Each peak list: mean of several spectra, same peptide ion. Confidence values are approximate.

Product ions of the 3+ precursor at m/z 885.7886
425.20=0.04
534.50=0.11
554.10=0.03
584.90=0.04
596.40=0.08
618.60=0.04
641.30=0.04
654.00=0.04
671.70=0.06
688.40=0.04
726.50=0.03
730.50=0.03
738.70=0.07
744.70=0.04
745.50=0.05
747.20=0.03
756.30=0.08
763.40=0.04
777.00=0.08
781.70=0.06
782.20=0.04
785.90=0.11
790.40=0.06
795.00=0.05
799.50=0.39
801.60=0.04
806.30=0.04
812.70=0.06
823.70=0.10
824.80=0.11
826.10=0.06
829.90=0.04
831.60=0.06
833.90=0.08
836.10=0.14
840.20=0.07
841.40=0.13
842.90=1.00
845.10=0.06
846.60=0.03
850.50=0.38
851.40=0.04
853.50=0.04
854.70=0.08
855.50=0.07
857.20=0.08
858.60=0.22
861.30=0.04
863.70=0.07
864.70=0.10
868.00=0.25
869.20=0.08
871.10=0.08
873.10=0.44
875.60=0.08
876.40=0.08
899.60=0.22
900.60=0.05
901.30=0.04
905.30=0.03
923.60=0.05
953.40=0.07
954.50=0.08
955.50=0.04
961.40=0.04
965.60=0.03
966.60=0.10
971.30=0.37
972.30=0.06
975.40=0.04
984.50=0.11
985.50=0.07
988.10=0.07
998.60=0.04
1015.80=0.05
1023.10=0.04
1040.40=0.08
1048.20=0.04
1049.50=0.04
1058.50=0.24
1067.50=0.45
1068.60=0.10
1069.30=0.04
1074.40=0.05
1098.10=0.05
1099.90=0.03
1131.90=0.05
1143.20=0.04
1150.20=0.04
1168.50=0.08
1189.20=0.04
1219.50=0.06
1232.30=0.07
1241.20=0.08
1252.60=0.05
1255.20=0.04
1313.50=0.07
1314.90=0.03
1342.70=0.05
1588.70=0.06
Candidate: LSLINFGILSPSASSTPLTDSESYR 0.99
Modified residues: none
Chemical formula: C117H187N29O41
Calculated monoisotopic mass: 2654.3439 Da
Intensity explained: 45%
Protein match: Glucosidase 2 subunit beta (gtb1, Q9USH8)
Position in protein: 317-341
Order not fixed by the main ion series: L1-F6, P11-A13, P17-L18, S23-R25
Peak identities:
  425.20 y3
  534.50 y9^2
  554.10 y4
  641.30 y5
  688.40 b6
  745.50 b7
  756.30 y6
  785.90 b16-H2O^2
  799.50 y15^2
  841.40 b8-NH3
  842.90 y16^2
  857.20 y7
  858.60 b8
  899.60 y17^2
  954.50 b9-NH3
  955.50 b9-NH3+i
  971.30 b9
  972.30 b9+i
  984.50 y19^2
  1058.50 b10
  1067.50 y9
  1068.60 y9+i
  1168.50 y10
  1342.70 y12
  1588.70 b16

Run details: This sample is of Schizosaccharomyces pombe origin. Fragmentation type: CID. Fragment masses are of low resolution, good to about 0.5 m/z.